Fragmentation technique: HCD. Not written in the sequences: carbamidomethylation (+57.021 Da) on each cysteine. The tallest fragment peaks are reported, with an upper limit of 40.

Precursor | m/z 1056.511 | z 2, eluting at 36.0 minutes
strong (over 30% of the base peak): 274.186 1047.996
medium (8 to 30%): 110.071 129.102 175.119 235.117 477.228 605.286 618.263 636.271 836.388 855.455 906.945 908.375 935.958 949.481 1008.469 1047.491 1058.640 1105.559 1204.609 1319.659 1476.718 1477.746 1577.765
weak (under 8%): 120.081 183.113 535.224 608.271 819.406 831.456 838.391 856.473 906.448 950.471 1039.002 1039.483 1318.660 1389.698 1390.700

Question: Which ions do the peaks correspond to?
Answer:
y2 274.186
parent-NH3++ 1047.996
y1 175.119
y10 1105.559
y15 1577.765
y14 1476.718
y8 949.481
parent-H2O++ 1047.491
H immonium 110.071
b6 636.271
b6-H2O 618.263
y7 836.388
PH internal 235.117
b9 908.375
y17++ 13C 906.945
y11 1204.609
y13 13C 1390.700
y13 1389.698
y12 1318.660
a6 608.271
y17++ 906.448
b5 535.224

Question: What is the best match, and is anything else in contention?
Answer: NEGPHTSANVGVLSSCLDVR, 99%

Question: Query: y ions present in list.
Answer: y1, y2, y7, y8, y10, y11, y12, y13, y14, y15 and y17.

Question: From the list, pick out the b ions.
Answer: b5, b6 and b9.